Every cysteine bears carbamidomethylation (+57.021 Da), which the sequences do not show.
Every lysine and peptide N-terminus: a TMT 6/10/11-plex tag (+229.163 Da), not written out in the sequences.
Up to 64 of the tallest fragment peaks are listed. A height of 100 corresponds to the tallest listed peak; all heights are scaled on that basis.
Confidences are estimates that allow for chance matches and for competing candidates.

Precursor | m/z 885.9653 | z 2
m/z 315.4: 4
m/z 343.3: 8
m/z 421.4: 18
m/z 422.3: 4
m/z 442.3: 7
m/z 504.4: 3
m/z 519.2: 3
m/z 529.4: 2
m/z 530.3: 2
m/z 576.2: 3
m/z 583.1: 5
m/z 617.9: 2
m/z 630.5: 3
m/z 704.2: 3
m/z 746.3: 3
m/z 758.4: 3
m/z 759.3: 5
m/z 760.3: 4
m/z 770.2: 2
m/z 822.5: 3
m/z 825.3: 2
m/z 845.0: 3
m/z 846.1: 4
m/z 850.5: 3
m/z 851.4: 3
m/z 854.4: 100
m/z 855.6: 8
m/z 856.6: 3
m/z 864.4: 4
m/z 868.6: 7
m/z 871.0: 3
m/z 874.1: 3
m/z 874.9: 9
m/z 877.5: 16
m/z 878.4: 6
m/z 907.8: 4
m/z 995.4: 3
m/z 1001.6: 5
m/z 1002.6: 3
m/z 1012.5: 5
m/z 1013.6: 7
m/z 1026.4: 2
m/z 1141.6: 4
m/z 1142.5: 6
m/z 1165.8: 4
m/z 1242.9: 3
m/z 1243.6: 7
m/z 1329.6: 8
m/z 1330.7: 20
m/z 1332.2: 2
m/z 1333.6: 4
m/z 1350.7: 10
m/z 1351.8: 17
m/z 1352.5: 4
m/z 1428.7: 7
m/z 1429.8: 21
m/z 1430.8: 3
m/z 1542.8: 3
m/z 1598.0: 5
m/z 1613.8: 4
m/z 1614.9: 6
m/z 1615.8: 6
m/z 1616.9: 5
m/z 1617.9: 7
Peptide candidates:
#1 IVSTEQNYADFVR, 99%
Chemical formula: C76[13C]4H124N19[15N]O25
Calculated monoisotopic mass: 1769.9151 Da
Error: +0.5 ppm
Explained intensity: 22%
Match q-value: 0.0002
From protein: UvrD-like helicase ATP-binding domain-containing protein (PAPYR_7829, A0ABQ8UC03)
Protein positions: 225-237
Organism: Paratrimastix pyriformis
Measured neutral mass: 1769.916 Da
Peak annotations: 421.4 is y3 | 1012.5 is y8 | 1141.6 is y9 | 1329.6 is y11 | 1428.7 is y12 | 343.3 is b1 | 442.3 is b2 | 529.4 is b3 | 630.5 is b4 | 759.3 is b5 | 1001.6 is b7 | 1350.7 is b10 | 1333.6 is b10-NH3 | 315.4 is a1 | 422.3 is y3 13C | 1002.6 is b7 13C

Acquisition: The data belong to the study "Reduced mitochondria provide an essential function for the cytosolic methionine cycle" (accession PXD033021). The sample is from Paratrimastix pyriformis. Enzyme: trypsin. Tandem mass spectra were obtained on Orbitrap Fusion by means of CID fragmentation. Fragments were measured at unit resolution, so match them within 0.5 m/z.